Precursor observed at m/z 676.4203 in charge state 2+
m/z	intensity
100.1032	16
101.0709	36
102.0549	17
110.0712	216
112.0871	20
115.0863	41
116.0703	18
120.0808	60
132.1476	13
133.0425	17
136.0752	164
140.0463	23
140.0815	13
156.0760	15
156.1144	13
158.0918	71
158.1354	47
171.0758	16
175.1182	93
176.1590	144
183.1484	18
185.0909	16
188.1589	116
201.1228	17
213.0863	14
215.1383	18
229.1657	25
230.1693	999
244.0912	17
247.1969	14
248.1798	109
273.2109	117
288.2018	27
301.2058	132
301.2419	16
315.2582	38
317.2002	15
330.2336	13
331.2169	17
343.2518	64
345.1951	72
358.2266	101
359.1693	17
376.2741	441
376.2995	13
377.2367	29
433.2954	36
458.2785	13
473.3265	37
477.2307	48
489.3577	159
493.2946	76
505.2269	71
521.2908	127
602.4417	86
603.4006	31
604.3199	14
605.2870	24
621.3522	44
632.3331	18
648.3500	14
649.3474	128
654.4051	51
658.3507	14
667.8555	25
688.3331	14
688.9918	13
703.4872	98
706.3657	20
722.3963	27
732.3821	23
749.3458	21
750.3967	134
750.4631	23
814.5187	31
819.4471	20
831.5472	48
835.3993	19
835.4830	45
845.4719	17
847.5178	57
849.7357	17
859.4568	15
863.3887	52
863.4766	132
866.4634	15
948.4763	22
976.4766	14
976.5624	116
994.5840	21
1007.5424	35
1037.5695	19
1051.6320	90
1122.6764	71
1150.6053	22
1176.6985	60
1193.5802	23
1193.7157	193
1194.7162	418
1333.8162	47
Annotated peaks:
376.2741	y1
489.3577	y2
602.4417	y3
703.4872	y4
831.5472	y5
1051.6320	y7
301.2058	b1
358.2266	b2
521.2908	b3
649.3474	b4
750.3967	b5
863.4766	b6
976.5624	b7
814.5187	y5-NH3
732.3821	b5-H2O
845.4719	b6-H2O
273.2109	a1
330.2336	a2
493.2946	a3
621.3522	a4
722.3963	a5
835.4830	a6
101.0709	imm Q
136.0752	imm Y
230.1693	whole tag
Proposed sequence: (tmt)-AGYQTLLK(tmt) [high, 99%]
Mods: a TMT 6/10/11-plex tag on the N-terminus and a TMT 6/10/11-plex tag on K8; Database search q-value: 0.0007; Precursor neutral mass: 1350.826 Da; Residues the ladder does not order: none

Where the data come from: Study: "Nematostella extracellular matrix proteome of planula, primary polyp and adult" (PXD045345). The biological material was derived from Nematostella vectensis. Sample conditions: material: decellularized mesoglea (extracellular matrix). The protein sample was treated with trypsin for digestion. The experiment used Q Exactive as its mass spectrometer.